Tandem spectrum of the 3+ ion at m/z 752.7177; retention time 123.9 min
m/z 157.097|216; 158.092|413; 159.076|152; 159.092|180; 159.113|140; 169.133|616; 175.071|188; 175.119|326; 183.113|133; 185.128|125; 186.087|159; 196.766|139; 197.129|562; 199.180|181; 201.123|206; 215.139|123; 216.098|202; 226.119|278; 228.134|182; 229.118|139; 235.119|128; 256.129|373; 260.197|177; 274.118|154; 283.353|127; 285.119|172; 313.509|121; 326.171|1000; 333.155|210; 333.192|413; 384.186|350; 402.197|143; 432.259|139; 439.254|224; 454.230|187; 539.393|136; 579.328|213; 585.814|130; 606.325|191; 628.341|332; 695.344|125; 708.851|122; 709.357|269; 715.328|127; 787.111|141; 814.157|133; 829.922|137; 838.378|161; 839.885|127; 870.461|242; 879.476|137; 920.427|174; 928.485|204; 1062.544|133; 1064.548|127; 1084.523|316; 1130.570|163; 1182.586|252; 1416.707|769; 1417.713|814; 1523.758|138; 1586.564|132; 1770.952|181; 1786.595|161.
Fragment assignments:
- 333.192: y2
- 432.259: y3
- 579.328: y4
- 1182.586: y9
- 1416.707: y11
- 708.851: y11^2+
- 829.922: y13^2+
- 175.071: b2
- 402.197: b5
- 870.461: y14-H2O^2+
- 256.129: b3-H2O
- 384.186: b5-H2O
- 709.357: b8-H2O
- 226.119: int(GAP)
- 228.134: int(VGA)
- 326.171: int(PVE)
- 439.254: int(PVEI)
- 159.092: imm W
- 1417.713: y11 isotope
Match: SSVGAPVEIPHNFQVDFVWK (prob. 90%)
Modifications: none | Elemental formula: C106H154N26O29 | Explained intensity: 42% | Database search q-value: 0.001

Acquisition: In terms of species, the sample is from Dicentrarchus labrax. Experimental condition: material: liver; time: 85 days of feeding. Digestion was done with trypsin. Acquisition instrument: Q Exactive.